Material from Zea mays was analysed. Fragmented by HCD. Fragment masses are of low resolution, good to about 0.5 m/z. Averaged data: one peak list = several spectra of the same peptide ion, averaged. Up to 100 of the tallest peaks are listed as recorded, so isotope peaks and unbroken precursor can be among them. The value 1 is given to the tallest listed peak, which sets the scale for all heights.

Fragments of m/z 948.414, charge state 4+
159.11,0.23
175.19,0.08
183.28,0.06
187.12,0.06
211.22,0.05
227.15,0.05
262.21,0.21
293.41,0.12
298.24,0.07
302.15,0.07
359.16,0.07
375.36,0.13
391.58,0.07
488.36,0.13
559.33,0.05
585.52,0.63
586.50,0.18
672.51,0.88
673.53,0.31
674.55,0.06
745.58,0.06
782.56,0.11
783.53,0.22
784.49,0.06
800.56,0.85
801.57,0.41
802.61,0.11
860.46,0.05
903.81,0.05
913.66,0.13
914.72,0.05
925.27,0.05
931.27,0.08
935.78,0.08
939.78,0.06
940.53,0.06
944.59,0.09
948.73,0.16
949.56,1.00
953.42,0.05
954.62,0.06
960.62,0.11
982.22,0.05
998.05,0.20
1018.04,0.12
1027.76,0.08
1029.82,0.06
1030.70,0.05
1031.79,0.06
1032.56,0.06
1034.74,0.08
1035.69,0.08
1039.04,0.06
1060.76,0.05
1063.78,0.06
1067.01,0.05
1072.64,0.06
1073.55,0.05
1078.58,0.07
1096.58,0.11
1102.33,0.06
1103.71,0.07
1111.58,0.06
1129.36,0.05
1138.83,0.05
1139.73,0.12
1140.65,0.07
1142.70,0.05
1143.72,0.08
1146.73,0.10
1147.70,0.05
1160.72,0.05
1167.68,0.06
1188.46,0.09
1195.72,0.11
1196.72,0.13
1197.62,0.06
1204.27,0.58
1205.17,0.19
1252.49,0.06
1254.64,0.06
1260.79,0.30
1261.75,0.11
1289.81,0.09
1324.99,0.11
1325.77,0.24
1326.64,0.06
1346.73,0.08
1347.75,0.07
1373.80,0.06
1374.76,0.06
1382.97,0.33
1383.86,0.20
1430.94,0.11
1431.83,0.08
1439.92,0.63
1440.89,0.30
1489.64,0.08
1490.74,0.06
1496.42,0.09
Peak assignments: 175.19 y1; 262.21 y2; 375.36 y3; 585.52 y5; 293.41 y5++; 672.51 y6; 800.56 y7; 913.66 y8; 1027.76 y9; 1142.70 y10; 1034.74 y19++; 187.12 b2; 559.33 b5; 1188.46 b10; 1489.64 b13; 745.58 b13++; 1060.76 b19++; 1146.73 b21++; 1204.27 b22++; 1260.79 b23++; 1324.99 b24++; 1382.97 b25++; 1439.92 b26++; 1496.42 b27++; 998.05 b27+++; 1139.73 b31+++; 782.56 y7-H2O; 783.53 y7-NH3; 488.36 y4 or b4; 159.11 immonium W; 586.50 y5 M+1; 673.53 y6 M+1; 784.49 y7-NH3 M+1; 801.57 y7 M+1; 914.72 y8 M+1; 1490.74 b13 M+1
Top candidate: ADWDAESQREGEDYASDHGGDDIEDNLQSPLISR
Reliability: 99%
PTMs: none | Calculated monoisotopic mass: 3789.6263 Da | Intensity explained: 56% | Order taken from the database: A1-D2, W3-A5, E6-E10, G11-D13, Y14-A15, S16-G19, G20-D21, P30-L31